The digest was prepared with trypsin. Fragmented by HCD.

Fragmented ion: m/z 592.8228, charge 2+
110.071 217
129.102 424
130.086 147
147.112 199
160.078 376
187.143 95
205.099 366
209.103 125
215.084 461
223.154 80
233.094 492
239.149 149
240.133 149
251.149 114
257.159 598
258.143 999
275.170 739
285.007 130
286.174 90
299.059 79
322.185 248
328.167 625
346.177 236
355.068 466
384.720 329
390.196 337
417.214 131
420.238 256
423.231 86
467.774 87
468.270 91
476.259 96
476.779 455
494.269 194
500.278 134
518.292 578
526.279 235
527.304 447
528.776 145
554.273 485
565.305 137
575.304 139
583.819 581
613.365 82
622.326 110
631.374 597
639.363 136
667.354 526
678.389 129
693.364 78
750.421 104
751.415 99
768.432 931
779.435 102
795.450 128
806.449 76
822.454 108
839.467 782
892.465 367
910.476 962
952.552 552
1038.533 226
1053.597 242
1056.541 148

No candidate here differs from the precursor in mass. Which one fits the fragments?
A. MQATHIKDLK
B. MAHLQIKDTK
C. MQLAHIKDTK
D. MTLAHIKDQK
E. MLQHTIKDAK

MTLAHIKDQK, listed as D.

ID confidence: 0.99
Peak annotations:
- Imm-H, 110.071
- y1-H2O, 129.102
- y1-NH3, 130.086
- y1, 147.112
- a2, 205.099
- AH internal, 209.103
- b2-H2O, 215.084
- HI-CO internal, 223.154
- b2, 233.094
- HI internal, 251.149
- y2-H2O, 257.159
- y2-NH3, 258.143
- y2, 275.170
- TLA internal, 286.174
- LAH internal, 322.185
- b3-H2O, 328.167
- b3, 346.177
- y6²⁺, 384.720
- y3, 390.196
- b4, 417.214
- y7²⁺, 420.238
- TLAH internal, 423.231
- y8-H2O²⁺, 467.774
- y8-NH3²⁺, 468.270
- y8²⁺, 476.779
- HIKD internal, 494.269
- y4-H2O, 500.278
- y4, 518.292
- a5, 526.279
- y9²⁺, 527.304
- b5, 554.273
- precursor-H2O²⁺, 583.819
- y5-H2O, 613.365
- y5, 631.374
- a6, 639.363
- b6, 667.354
- y6-H2O, 750.421
- y6, 768.432
- b7, 795.450
- y7, 839.467
- b8-H2O, 892.465
- b8, 910.476
- y8, 952.552
- b9, 1038.533
- y9, 1053.597